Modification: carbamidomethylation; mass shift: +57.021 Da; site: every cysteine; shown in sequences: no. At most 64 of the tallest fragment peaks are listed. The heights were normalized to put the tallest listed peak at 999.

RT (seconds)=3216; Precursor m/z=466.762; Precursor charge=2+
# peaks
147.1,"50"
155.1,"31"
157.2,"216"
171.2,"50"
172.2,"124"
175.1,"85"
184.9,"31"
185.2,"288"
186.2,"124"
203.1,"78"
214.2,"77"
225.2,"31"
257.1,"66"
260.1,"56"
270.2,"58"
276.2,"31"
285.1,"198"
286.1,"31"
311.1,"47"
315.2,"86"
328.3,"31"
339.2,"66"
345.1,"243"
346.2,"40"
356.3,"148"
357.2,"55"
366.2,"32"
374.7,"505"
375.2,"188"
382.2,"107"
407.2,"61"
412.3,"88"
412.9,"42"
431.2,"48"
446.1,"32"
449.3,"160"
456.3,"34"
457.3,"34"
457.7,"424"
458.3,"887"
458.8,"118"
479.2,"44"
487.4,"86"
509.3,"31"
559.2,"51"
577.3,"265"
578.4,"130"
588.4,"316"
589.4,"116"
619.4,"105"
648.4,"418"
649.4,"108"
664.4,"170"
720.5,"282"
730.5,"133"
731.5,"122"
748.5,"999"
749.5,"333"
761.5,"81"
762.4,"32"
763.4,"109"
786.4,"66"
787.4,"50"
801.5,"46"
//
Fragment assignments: 147.1 y1; 260.1 y2; 487.4 y4; 588.4 y5; 748.5 y6; 374.7 y6(2+); 185.2 b2; 345.1 b3; 446.1 b4; 559.2 b5; 786.4 b7; 356.3 y3-H2O; 157.2 a2; 457.7 p-H2O(2+); 589.4 y5 13C; 749.5 y6 13C
Proposed sequence: ALCTLNIK
Certainty: 99%
Mods: only the fixed ones
Calculated mass: 931.5161 Da
Share of listed intensity explained: 43%
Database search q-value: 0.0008
Protein: Uncharacterized protein (AB1Y20_009519, A0AB34K4G8)
Taxon: Prymnesium parvum

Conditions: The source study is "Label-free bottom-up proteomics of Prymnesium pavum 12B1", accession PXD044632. Sampled organism(s): Prymnesium parvum. Sample details: strain: 12B1; material: lyophilized cell pellet; extract: tryptic peptides (urea/SDS lysate). The protease used was trypsin. Spectra from Orbitrap Fusion, fragmentation method CID. The fragment scans are low resolution (about ±0.5 m/z).